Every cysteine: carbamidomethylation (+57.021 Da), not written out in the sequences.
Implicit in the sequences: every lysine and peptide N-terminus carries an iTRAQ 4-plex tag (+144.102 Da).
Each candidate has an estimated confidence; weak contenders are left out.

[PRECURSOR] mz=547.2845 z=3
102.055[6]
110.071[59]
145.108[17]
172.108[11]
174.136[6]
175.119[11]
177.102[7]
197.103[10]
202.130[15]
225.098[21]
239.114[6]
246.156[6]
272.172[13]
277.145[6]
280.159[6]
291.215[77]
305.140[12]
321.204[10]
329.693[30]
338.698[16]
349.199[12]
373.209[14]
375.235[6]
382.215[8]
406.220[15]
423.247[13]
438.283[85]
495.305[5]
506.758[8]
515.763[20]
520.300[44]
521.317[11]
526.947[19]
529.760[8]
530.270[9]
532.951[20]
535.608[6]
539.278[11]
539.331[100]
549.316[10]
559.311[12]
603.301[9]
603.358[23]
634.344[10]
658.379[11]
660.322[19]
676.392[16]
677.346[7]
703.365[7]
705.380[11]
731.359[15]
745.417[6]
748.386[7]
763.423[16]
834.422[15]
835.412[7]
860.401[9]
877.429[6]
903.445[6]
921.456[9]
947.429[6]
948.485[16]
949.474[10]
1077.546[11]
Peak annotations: y1 at 291.215; y2 at 438.283; y3 at 539.331; y4 at 676.392; y4 2+ at 338.698; y5 at 763.423; y5 2+ at 382.215; y9 at 1077.546; y9 2+ at 539.278; b1 at 202.130; b2 at 349.199; b3 at 406.220; b6 at 677.346; b7 at 748.386; b8 at 877.429; y3-H2O at 521.317; y4-H2O at 658.379; y4-H2O 2+ at 329.693; y5-H2O at 745.417; y5-H2O 2+ at 373.209; y9-H2O 2+ at 530.270; b5-NH3 at 603.301; b6-NH3 at 660.322; b7-NH3 at 731.359; b8-NH3 at 860.401; b9-NH3 at 947.429; a1 at 174.136; a2 at 321.204; internal SH-CO at 197.103; internal SH at 225.098; internal HT at 239.114; immonium E at 102.055; immonium H at 110.071; whole tag at 145.108
Best match: GFGR(+0.98)GGAESHTFK
P(correct): 90%
Other contenders: none in contention
Mods: citrullination on R4
Theoretical neutral mass: 1638.8358 Da
Precursor mass error: -2.5 ppm
Cleavages seen: 11 of 12
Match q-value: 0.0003
Protein: Cysteine-rich protein 1 (Crip1, P63254)
Position in protein: 65-77

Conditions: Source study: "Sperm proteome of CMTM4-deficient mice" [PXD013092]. Sample origin: Mus musculus. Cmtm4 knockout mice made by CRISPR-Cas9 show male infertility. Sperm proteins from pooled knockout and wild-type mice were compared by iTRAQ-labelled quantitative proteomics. Sample conditions: material: sperm; itraq mix: Cmtm4 knockout and wild type. Proteolytic enzyme: trypsin. Measurements were performed with Q Exactive as the instrument.